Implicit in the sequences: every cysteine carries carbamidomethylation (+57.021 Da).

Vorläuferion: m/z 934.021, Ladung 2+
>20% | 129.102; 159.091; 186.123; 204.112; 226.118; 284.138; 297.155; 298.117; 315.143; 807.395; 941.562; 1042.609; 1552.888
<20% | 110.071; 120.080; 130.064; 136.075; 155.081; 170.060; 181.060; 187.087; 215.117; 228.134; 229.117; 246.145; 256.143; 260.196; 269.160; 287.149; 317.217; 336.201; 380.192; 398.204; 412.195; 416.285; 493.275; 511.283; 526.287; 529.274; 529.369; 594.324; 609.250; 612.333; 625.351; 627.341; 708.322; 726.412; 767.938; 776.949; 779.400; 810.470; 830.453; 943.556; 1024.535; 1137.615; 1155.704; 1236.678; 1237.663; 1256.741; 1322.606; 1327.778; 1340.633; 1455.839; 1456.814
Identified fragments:
- y2, 260.196
- y3, 317.217
- y4, 416.285
- y5, 529.369
- y9, 941.562
- y10, 1042.609
- y11, 1155.704
- y12, 1256.741
- y13, 1327.778
- y15, 1455.839
- y16, 1552.888
- y16^2, 776.949
- b2, 315.143
- b3, 412.195
- y16-H2O^2, 767.938
- b2-NH3, 298.117
- a2, 287.149
- int(PG), 155.081
- int(GK), 186.123
- int(QP), 226.118
- int(LD), 229.117
- int(PGAA), 297.155
- int(PGAAT), 398.204
- int(PGAATL), 511.283
- int(PSLDL), 526.287
- int(PSLDLV), 625.351
- Imm-W, 159.091
Call: WQPGAATLTPSLDLVGKI (prob. 0.99)
Molecular formula: C86H139N21O25
Theoretical neutral mass: 1866.0251 Da
Backbone bonds with an ion: 11 of 17
Residues the ladder does not order: W1-Q2, G4-A5, P10-D13, K17-I18

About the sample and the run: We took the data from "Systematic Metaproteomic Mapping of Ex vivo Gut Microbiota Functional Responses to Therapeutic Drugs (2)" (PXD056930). Recorded for this sample: organism: human gut metagenome; material: feces (ex vivo cultured gut microbiota). Proteins were proteolysed with trypsin. Instrument used: Orbitrap Exploris 480. Fragmentation used: HCD.